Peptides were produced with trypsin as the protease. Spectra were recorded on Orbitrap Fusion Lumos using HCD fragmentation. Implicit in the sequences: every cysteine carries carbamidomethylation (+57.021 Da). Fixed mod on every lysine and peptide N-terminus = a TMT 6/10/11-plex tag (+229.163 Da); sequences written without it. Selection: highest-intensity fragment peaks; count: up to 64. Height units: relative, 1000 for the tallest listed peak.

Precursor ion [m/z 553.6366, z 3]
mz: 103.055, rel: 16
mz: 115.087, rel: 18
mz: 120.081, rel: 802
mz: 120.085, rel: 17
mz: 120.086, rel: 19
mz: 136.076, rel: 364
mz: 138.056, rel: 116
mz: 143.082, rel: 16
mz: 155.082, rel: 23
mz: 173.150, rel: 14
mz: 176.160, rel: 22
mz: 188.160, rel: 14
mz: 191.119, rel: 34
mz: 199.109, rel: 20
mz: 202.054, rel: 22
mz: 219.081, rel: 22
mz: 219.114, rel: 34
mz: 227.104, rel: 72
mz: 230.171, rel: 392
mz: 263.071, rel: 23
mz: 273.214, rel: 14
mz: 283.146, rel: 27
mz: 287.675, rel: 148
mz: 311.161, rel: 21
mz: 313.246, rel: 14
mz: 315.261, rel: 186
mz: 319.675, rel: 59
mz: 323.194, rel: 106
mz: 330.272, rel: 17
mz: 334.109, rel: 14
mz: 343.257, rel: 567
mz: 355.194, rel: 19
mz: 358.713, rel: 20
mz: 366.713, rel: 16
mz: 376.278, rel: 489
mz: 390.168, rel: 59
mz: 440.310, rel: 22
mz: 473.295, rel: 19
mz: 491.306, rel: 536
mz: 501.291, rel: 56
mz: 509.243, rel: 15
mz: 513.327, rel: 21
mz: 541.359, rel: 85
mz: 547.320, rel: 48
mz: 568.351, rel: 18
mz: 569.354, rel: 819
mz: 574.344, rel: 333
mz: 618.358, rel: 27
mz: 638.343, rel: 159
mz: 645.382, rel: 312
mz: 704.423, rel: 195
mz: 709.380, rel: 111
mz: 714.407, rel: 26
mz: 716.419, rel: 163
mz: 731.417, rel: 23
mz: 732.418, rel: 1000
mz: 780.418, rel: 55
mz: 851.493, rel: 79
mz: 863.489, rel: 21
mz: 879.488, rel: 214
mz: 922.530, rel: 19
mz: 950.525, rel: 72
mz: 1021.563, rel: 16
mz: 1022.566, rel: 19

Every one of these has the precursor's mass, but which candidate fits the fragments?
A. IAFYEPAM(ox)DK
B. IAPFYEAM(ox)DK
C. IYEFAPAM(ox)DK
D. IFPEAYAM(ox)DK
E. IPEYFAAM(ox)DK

E, which is IPEYFAAM(ox)DK. Matched b and y ion counts: 9 for A, 9 for B, 9 for C, 10 for D and 14 for E.

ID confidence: 99%
Marked peaks: 732.42 is b4+; 569.35 is b3+; 120.08 is Imm-F; 343.26 is b1+; 491.31 is y2+; 376.28 is y1+; 230.17 is tag ion; 136.08 is Imm-Y; 574.34 is y3-CH4SO+; 645.38 is y4-CH4SO+; 879.49 is b5+; 704.42 is a4+; 315.26 is a1+; 716.42 is y5-CH4SO+; 638.34 is y3+; 287.68 is y3-CH4SO++; 709.38 is y4+; 323.19 is y4-CH4SO++; 541.36 is a3+; 851.49 is a5+; 227.10 is internal PE; 950.53 is b6+; 390.17 is internal PEY; 319.68 is y3++; 780.42 is y5+; 219.11 is internal FA; 191.12 is internal FA-CO; 714.41 is b4-H2O+; 263.07 is internal M(ox)D; 219.08 is internal AM(ox); 440.31 is b2+; 311.16 is y3-NH3++; 863.49 is y6-CH4SO+; 199.11 is internal PE-CO; 1022.57 is b7+ iso1; 355.19 is y4++; 922.53 is a6+; 473.30 is y2-H2O+; 115.09 is internal AA-CO; 1021.56 is b7+; 143.08 is internal AA; 334.11 is internal AM(ox)D